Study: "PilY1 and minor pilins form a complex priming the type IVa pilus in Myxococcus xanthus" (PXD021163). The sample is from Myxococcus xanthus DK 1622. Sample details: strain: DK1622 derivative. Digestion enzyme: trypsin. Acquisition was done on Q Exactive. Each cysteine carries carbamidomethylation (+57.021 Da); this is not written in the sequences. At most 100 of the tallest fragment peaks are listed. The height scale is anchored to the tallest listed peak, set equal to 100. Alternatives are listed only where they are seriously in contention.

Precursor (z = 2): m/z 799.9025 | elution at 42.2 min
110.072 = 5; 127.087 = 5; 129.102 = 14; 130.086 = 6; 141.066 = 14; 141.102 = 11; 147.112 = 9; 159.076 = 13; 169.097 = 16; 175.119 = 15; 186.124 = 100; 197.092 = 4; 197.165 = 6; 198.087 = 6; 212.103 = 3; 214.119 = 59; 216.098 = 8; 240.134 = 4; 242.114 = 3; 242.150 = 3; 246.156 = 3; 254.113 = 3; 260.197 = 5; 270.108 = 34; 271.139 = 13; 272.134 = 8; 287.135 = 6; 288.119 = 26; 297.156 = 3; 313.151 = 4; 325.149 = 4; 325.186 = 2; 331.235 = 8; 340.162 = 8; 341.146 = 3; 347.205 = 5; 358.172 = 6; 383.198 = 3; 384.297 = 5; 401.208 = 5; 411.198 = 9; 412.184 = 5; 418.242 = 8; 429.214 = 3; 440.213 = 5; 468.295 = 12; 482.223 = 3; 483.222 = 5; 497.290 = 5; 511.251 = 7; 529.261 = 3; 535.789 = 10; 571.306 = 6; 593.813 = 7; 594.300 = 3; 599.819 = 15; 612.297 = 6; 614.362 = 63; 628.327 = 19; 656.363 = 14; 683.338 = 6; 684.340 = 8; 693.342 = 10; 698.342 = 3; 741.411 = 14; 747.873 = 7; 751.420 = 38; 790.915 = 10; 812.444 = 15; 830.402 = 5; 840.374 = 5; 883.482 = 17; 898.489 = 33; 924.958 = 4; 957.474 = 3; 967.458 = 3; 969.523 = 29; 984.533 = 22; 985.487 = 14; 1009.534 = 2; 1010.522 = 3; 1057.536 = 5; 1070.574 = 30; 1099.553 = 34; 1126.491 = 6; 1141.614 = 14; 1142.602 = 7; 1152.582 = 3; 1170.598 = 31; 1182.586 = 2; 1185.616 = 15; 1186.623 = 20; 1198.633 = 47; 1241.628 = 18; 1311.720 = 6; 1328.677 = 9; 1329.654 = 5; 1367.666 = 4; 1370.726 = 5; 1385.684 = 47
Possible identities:
- NVGSAADTAALCHALK, 99%
PTMs: only the fixed ones
Chemical formula: C66H111N21O23S
Calculated mass: 1597.7882 Da
Mass error: +1.4 ppm
Explained intensity: 52%
Bond coverage: 14 of 15
Species: Myxococcus xanthus
Measured neutral mass: 1597.790 Da
Labelled peaks:
110.072: immonium H
129.102: y1-18
130.086: y1-17
141.066: internal SA-18
147.112: y1
159.076: internal SA
186.124: a2
197.092: b2-17
198.087: internal GSA-18
214.119: b2
216.098: internal GSA
254.113: b3-17
260.197: y2
270.108: internal ADT-18
271.139: b3
287.135: internal GSAA
288.119: internal ADT
331.235: y3
340.162: b4-18
341.146: b4-17
358.172: b4
411.198: b5-18
412.184: b5-17
429.214: b5
468.295: y4
483.222: b6-17
628.327: y5
684.340: y14-18(2+)
693.342: y14(2+)
741.411: y6
812.444: y7
840.374: b10-18
883.482: y8
984.533: y9
1099.553: y10
1152.582: y11-18
1170.598: y11
1241.628: y12
1328.677: y13
1367.666: y14-18
1385.684: y14